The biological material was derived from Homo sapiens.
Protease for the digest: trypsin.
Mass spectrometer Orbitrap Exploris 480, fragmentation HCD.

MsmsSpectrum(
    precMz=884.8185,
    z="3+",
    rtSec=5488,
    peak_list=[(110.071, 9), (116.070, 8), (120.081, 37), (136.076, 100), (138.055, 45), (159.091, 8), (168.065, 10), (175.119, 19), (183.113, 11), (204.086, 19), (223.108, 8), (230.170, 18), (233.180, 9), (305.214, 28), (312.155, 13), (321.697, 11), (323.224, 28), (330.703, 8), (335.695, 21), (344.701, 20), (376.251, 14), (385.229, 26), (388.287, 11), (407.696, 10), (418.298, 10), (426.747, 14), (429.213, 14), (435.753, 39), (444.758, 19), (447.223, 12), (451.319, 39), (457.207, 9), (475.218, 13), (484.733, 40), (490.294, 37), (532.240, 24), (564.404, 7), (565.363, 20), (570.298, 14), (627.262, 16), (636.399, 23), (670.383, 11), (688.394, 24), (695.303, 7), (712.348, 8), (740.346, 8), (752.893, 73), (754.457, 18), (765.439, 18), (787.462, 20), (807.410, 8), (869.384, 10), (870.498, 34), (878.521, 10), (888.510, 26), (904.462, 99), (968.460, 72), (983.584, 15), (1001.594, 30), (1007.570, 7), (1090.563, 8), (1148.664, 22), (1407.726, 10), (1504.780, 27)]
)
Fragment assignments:
451.319	y1+ +K(tmtpro)
565.363	y2+ +N
636.399	y3+ +A
765.439	y4+ +Q(deam)
878.521	y5+ +L
1007.570	y6+ +E
1407.726	y10+
1504.780	y11+ +P
752.893	y11++
376.251	b1+ +(tmtpro)-A
490.294	b2+ +N
688.394	b4+ +PT
787.462	b5+ +V
888.510	b6+ +T
1001.594	b7+ +L
1148.664	b8+ +F
670.383	b4-H2O+
870.498	b6-H2O+
983.584	b7-H2O+
429.213	int FPPS
627.262	int PPSSEE
120.081	Imm-F
305.214	whole tag
Matches:
1. (tmtpro)-ANPTVTLFPPSSEELQ(deam)ANK(tmtpro) (confidence 0.99)
Calculated mass: 2651.4303 Da
Cleavages seen: 14 of 18
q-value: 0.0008
Precursor neutral mass: 2651.434 Da
Stretches of unproven order: P3-T4, P10-E13